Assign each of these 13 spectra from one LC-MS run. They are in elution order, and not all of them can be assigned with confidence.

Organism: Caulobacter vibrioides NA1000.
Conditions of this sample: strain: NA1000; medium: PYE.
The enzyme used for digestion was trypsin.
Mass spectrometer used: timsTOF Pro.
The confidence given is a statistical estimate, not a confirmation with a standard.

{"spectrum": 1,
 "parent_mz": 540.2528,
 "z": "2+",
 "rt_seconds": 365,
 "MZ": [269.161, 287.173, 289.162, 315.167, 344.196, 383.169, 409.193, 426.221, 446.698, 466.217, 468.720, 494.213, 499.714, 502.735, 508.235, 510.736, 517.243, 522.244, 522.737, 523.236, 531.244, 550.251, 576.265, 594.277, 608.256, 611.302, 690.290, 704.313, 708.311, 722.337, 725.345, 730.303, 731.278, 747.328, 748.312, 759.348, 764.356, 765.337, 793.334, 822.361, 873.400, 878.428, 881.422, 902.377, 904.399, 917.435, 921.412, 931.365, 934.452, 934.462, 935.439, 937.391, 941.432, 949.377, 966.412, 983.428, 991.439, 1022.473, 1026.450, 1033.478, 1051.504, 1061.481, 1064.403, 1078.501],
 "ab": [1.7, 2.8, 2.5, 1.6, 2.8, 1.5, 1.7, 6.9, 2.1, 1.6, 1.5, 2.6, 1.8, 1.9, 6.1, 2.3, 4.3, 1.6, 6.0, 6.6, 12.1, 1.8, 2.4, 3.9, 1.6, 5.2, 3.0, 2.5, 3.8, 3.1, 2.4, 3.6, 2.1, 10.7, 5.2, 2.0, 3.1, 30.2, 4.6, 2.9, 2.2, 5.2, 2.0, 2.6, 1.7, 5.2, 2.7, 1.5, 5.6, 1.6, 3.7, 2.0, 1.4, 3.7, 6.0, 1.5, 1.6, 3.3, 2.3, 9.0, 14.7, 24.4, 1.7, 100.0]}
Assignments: no assignments
Candidate: not identified
Precursor neutral mass: 1078.491 Da

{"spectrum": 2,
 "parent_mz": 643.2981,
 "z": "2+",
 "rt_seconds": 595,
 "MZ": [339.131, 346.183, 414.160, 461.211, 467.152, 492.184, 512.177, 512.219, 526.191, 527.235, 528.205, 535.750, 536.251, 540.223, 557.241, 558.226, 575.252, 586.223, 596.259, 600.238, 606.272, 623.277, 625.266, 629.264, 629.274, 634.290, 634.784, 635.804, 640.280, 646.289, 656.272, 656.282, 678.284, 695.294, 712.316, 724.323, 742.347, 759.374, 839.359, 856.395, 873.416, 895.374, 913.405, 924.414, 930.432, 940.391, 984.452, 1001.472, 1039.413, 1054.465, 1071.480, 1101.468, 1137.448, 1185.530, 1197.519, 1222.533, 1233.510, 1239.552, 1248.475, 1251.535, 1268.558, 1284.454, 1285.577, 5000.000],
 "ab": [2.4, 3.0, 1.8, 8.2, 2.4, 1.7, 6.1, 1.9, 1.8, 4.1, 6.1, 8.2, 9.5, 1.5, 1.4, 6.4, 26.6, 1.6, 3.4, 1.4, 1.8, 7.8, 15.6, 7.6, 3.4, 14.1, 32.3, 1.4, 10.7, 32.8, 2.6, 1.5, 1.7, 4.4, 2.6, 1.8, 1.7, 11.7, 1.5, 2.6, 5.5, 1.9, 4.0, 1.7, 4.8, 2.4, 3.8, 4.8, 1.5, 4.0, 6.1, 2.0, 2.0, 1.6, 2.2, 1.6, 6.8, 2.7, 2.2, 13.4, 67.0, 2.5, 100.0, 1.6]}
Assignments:
346.183 → y3
461.211 → y4
575.252 → y5
646.289 → y6
759.374 → y7
873.416 → y8
930.432 → y9
1001.472 → y10
535.750 → y11++
1054.465 → b11
557.241 → y5-H2O
558.226 → y5-NH3
629.264 → y6-NH3
742.347 → y7-NH3
856.395 → y8-NH3
913.405 → y9-NH3
984.452 → y10-NH3
527.235 → y11-NH3++
339.131 → b4-NH3
623.277 → b7-NH3
634.290 → precursor-H2O++
634.784 → precursor-NH3++
536.251 → y11++ iso1
Candidate: QSS(-18.01)AGNLANDNGR (confidence 60%); alternatively QS(-18.01)SAGNLANDNGR (confidence 30%)
The doubt is over which residue is modified.
Precursor neutral mass: 1284.582 Da

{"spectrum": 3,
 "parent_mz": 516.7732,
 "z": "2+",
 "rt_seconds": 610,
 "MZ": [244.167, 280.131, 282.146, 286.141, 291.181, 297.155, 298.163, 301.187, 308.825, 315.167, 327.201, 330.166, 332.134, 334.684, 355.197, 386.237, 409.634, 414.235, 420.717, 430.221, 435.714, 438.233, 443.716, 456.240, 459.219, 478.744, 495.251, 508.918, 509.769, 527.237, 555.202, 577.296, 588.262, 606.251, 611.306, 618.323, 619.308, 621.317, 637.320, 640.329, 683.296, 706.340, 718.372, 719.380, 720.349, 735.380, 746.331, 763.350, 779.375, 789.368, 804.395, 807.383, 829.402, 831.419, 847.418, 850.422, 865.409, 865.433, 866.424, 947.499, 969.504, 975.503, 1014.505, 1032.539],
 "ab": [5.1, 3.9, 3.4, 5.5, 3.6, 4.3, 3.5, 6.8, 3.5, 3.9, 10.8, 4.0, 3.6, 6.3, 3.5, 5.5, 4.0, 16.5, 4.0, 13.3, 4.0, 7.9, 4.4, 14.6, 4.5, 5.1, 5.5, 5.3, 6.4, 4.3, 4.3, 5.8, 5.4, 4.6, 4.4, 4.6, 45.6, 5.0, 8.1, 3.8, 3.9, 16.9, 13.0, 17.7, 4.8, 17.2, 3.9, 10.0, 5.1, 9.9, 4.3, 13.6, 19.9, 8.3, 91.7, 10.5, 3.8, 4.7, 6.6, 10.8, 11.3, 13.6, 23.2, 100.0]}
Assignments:
244.167 → y2
327.201 → y3
456.240 → y4
619.308 → y5
718.372 → y6
847.418 → y7
975.503 → y8
315.167 → b3
414.235 → b4
577.296 → b5
706.340 → b6
789.368 → b7
443.716 → b8++
438.233 → y4-H2O
829.402 → y7-H2O
297.155 → b3-H2O
386.237 → a4
1032.539 → precursor
Candidate: GKEVYET(-18.01)PK (confidence 85%)
Matched intensity: 56%; Precursor neutral mass: 1031.532 Da; Stretches of unproven order: none

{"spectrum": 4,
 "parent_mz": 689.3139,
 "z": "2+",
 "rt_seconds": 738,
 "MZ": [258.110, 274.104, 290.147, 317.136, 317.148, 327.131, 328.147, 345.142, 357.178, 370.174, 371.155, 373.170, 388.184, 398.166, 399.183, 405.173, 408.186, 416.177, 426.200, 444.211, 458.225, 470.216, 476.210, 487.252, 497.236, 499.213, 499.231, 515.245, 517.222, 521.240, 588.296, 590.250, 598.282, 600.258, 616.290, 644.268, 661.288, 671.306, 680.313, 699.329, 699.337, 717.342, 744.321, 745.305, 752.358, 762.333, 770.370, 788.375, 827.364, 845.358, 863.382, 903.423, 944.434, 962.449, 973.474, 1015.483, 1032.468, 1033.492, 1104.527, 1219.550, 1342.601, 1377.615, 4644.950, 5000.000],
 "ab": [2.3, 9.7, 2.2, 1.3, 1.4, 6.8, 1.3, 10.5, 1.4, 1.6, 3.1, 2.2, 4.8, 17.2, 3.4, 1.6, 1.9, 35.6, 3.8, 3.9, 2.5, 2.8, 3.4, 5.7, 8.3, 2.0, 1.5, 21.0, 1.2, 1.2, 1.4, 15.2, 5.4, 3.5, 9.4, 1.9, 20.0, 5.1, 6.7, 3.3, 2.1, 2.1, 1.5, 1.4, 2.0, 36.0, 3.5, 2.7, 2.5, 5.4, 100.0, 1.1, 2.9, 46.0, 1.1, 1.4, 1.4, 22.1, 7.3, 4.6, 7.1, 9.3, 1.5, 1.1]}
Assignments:
290.147 → y2
405.173 → y3
476.210 → y4
590.250 → y5
661.288 → y6
762.333 → y7
863.382 → y8
962.449 → y9
1033.492 → y10
1104.527 → y11
1219.550 → y12
274.104 → b3
345.142 → b4
416.177 → b5
515.245 → b6
616.290 → b7
717.342 → b8
788.375 → b9
973.474 → b11
644.268 → y6-NH3
744.321 → y7-H2O
745.305 → y7-NH3
845.358 → y8-H2O
944.434 → y9-H2O
1015.483 → y10-H2O
327.131 → b4-H2O
398.166 → b5-H2O
497.236 → b6-H2O
598.282 → b7-H2O
699.329 → b8-H2O
770.370 → b9-H2O
317.148 → a4
388.184 → a5
487.252 → a6
588.296 → a7
680.313 → precursor-H2O++
1377.615 → precursor
258.110 → internal-ADA
357.178 → internal-DAAV
Candidate: SADAAVTTANADDR (confidence 99%)
Matched intensity: 88%; Precursor neutral mass: 1376.613 Da; Stretches of unproven order: S1-A2, D13-R14

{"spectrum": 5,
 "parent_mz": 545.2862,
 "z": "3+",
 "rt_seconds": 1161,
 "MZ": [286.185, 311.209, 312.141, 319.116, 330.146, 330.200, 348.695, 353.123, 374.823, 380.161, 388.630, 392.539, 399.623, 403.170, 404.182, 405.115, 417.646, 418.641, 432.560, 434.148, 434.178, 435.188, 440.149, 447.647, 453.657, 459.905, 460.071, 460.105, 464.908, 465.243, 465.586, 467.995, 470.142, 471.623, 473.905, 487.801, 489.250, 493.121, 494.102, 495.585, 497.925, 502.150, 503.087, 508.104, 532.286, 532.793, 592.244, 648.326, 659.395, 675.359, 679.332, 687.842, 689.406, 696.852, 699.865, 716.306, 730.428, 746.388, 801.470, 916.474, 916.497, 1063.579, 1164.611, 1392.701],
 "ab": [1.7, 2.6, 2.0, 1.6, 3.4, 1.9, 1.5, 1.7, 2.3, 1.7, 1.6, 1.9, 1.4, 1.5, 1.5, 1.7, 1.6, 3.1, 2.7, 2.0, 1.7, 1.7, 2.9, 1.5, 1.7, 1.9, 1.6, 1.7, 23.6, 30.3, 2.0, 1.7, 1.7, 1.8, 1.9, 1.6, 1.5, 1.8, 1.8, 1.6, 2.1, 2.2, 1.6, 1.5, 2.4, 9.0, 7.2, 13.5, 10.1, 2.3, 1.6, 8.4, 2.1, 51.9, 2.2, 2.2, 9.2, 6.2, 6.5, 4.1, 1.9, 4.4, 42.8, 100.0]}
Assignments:
659.395 → y5
330.200 → y5++
730.428 → y6
801.470 → y7
916.497 → y8
1063.579 → y9
532.286 → y9++
1164.611 → y10
648.326 → y11++
1392.701 → y12
696.852 → y12++
464.908 → y12+++
746.388 → y13++
497.925 → y13+++
286.185 → y2-NH3
687.842 → y12-H2O++
330.146 → internal-PMT
380.161 → internal-MTF
435.188 → internal-TFDA
592.244 → internal-PMTFD
465.243 → y12+++ iso1
Candidate: AAVPMTFDAAGK(+57.02)NKR (confidence 45%); alternatively AAVPMTFDAAGKNK(+57.02)R (confidence 25%)
The doubt is over which residue is modified.
Precursor neutral mass: 1632.837 Da

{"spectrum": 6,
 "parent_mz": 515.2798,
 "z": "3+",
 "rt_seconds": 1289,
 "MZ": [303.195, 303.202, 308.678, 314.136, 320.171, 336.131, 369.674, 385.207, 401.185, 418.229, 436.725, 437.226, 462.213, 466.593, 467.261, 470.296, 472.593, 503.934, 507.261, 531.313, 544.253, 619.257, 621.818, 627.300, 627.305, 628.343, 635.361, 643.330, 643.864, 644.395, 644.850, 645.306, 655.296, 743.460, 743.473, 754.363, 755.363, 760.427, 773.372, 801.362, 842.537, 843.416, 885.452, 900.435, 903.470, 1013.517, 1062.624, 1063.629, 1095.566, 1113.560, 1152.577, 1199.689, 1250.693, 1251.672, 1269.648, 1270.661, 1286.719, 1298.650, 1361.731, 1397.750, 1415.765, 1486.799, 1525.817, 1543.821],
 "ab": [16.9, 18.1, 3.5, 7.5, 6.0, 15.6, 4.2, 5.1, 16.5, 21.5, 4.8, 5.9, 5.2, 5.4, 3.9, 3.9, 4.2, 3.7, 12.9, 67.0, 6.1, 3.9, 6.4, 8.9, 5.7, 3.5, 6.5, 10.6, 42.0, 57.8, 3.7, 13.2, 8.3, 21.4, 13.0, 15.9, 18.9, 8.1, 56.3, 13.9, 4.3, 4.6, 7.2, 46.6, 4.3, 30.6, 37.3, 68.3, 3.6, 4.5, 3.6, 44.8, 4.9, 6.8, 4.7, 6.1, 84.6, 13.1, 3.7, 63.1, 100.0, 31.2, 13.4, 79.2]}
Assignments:
303.202 → y3
418.229 → y4
531.313 → y5
644.395 → y6
842.537 → y8
1062.624 → y10
1199.689 → y11
1286.719 → y12
643.864 → y12++
1415.765 → y13
472.593 → y13+++
1486.799 → y14
619.257 → b6
801.362 → b8
401.185 → b8++
900.435 → b9
1013.517 → b10
507.261 → b10++
1298.650 → b13
1397.750 → y13-H2O
773.372 → a8
1270.661 → a13
1543.821 → precursor
320.171 → internal-HT(-18.01)V
385.207 → internal-IDGV
Candidate: GAESHHT(-18.01)VVLIDGVK (confidence 90%)
Matched intensity: 71%; Precursor neutral mass: 1542.818 Da; Stretches of unproven order: V14-K15

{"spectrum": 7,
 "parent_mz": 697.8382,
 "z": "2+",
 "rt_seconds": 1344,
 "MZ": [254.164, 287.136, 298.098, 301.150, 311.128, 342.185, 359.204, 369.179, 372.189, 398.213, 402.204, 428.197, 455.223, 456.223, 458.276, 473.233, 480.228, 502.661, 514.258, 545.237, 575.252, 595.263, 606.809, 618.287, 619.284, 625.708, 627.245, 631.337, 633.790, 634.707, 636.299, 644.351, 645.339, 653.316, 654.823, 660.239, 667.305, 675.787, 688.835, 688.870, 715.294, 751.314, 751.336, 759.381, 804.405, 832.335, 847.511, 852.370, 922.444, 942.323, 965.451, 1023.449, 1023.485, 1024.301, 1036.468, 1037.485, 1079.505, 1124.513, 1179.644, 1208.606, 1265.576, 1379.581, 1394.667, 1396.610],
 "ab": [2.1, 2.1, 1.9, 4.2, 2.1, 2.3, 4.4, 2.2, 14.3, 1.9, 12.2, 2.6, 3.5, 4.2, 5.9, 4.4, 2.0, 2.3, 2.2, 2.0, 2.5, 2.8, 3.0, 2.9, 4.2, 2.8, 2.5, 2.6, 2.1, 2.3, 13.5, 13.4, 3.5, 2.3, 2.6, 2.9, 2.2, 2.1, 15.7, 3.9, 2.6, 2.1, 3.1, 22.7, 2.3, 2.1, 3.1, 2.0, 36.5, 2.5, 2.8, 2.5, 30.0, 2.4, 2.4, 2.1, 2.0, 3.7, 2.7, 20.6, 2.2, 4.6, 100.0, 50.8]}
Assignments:
359.204 → y3
458.276 → y4
644.351 → y5
759.381 → y6
922.444 → y7
1023.485 → y8
1208.606 → y9
372.189 → b3
473.233 → b4
636.299 → b5
751.336 → b6
1036.468 → b8
653.316 → y10-H2O++
455.223 → b4-H2O
618.287 → b5-H2O
619.284 → b5-NH3
688.835 → precursor-H2O++
1394.667 → precursor
301.150 → internal-DK(+57.02)
Candidate: ADK(+57.02)TYDWVSPR (confidence 75%)
Precursor neutral mass: 1393.662 Da

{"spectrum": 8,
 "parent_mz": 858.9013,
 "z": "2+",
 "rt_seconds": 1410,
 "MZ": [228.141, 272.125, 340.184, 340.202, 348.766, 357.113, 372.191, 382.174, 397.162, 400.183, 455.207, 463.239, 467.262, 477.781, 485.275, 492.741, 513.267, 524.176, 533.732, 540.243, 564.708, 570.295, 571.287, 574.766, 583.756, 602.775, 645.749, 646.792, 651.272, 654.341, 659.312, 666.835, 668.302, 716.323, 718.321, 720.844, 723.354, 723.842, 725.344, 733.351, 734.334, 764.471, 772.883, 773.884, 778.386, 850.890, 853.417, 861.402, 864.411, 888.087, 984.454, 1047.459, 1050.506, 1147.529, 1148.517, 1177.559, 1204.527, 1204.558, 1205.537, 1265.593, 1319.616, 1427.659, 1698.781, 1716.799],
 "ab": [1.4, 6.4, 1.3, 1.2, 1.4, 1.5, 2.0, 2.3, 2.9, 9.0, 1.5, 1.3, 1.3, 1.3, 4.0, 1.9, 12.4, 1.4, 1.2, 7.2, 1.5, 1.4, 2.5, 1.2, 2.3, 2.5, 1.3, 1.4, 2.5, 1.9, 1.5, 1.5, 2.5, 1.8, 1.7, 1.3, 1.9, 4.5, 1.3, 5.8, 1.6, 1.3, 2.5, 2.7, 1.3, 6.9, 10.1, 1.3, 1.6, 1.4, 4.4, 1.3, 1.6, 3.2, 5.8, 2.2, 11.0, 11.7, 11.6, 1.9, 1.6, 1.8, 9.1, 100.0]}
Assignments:
540.243 → y4
668.302 → y5
853.417 → y6
984.454 → y7
492.741 → y7++
1147.529 → y8
1204.527 → y9
602.775 → y9++
659.312 → y10++
723.354 → y11++
772.883 → y12++
272.125 → b3
400.183 → b4
513.267 → b5
570.295 → b6
733.351 → b7
1177.559 → b10
1427.659 → b12
651.272 → y5-NH3
382.174 → b4-H2O
716.323 → b7-NH3
485.275 → a5
1716.799 → precursor
1205.537 → y9 iso1
Candidate: GDVQIGYMK(+57.02)QSYDR (confidence 75%)
Precursor neutral mass: 1715.788 Da

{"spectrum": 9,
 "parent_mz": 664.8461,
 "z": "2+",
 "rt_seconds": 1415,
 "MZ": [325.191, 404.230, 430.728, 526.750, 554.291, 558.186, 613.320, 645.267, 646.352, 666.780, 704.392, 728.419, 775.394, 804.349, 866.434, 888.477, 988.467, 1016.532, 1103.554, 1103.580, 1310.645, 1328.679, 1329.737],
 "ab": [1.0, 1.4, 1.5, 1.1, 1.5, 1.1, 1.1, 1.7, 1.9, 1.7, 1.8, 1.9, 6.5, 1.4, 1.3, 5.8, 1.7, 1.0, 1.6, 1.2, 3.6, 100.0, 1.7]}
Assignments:
404.230 → y4
646.352 → y6
775.394 → y7
888.477 → y8
1016.532 → y9
1103.580 → y10
554.291 → b6
1328.679 → precursor
Candidate: PGASQLEIEAASR (confidence 90%)
Matched intensity: 83%; Precursor neutral mass: 1327.678 Da; Stretches of unproven order: P1-A3, I8-E9, A10-R13

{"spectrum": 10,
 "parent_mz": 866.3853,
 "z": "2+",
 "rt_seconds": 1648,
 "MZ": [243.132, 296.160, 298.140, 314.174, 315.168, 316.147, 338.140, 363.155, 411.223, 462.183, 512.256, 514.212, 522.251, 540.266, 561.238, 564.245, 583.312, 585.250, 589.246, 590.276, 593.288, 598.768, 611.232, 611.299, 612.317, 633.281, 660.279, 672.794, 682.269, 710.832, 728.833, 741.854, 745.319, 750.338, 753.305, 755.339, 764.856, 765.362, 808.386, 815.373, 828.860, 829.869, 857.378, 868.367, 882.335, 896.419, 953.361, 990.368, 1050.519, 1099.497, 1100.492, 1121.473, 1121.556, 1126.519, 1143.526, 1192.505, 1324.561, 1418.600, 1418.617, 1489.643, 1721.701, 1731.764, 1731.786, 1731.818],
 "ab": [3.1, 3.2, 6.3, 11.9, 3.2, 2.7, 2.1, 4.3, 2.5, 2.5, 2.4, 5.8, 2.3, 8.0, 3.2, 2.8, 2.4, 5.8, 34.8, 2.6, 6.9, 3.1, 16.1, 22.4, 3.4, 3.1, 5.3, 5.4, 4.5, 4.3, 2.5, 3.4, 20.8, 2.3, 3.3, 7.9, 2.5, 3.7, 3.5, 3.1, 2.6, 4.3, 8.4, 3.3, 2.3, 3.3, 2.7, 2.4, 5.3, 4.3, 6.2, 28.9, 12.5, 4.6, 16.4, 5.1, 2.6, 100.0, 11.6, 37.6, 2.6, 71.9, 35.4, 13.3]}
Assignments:
363.155 → y4
611.232 → y6
682.269 → y7
753.305 → y8
882.335 → y9
1121.473 → y12
1192.505 → y13
1418.600 → y15
1489.643 → y16
243.132 → b2
314.174 → b3
411.223 → b4
540.266 → b5
611.299 → b6
1050.519 → b11
1121.556 → b12
296.160 → b3-H2O
522.251 → b5-H2O
593.288 → b6-H2O
583.312 → a6
857.378 → precursor-H2O++
1731.764 → precursor
298.140 → internal-APE
Candidate: ELAPEAPAAEAAPESAEG, carrying a sodium ion in place of a proton (+21.982 Da) at an undetermined site (confidence 90%)
Precursor neutral mass: 1730.756 Da

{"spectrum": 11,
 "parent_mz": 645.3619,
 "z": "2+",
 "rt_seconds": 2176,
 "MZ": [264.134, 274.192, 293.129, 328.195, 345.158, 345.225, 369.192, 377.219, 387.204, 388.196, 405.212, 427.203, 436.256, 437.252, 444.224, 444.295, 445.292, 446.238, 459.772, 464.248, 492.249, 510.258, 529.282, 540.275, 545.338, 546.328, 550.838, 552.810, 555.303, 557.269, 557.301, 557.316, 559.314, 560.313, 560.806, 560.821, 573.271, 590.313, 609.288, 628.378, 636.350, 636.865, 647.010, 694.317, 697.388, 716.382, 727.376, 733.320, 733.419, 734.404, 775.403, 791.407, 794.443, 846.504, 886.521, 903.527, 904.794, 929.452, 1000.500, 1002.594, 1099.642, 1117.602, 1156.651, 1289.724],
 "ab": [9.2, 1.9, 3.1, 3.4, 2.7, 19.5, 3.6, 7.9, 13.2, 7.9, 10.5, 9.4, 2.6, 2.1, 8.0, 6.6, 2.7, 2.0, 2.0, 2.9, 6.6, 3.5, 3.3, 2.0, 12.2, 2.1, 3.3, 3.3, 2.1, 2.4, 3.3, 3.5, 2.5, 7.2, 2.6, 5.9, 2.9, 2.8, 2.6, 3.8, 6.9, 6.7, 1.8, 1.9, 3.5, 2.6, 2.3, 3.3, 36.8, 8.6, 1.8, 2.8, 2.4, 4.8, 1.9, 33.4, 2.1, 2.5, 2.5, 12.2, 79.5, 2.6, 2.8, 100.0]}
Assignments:
274.192 → y2
345.225 → y3
444.295 → y4
545.338 → y5
733.419 → y7
846.504 → y8
903.527 → y9
1002.594 → y10
1099.642 → y11
387.204 → b3
444.224 → b4
557.301 → b5
328.195 → y3-NH3
628.378 → y6-H2O
716.382 → y7-NH3
369.192 → b3-H2O
727.376 → b7-H2O
636.350 → precursor-H2O++
1289.724 → precursor
Candidate: W(+3.99)PVGLSTTVAVR (confidence 90%)
Matched intensity: 67%; Precursor neutral mass: 1288.709 Da; Stretches of unproven order: S6-T7, V11-R12

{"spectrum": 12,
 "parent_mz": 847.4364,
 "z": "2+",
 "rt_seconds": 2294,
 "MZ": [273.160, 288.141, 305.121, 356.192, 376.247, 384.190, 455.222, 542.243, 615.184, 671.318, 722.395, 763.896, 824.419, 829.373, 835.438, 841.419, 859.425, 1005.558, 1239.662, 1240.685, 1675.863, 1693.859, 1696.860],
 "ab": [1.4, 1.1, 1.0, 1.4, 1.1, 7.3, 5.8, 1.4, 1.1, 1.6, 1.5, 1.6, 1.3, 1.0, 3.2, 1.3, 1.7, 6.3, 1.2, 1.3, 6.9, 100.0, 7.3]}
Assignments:
835.438 → y7
1005.558 → y9
1239.662 → y11
384.190 → b4
455.222 → b5
859.425 → b9
671.318 → b7-H2O
841.419 → b9-H2O
356.192 → a4
1693.859 → precursor
Candidate: PASQASFGINQAFLSR (confidence 90%)
Matched intensity: 82%; Precursor neutral mass: 1692.858 Da; Stretches of unproven order: P1-Q4, S6-F7, G8-I9, N10-R16

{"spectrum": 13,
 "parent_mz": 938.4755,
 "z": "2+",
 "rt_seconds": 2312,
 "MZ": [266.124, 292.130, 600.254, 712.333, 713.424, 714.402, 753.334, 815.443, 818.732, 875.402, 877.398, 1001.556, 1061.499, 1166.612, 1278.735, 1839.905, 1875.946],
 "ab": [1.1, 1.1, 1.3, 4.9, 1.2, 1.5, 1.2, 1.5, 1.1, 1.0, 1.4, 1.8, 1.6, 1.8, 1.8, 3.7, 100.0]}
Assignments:
714.402 → y6
815.443 → y7
1001.556 → y9
266.124 → b2
712.333 → b6
875.402 → b7
1061.499 → b9
1875.946 → precursor
Candidate: HQADFIYSVTPQ(+0.98)VELK (confidence 80%)
Precursor neutral mass: 1874.936 Da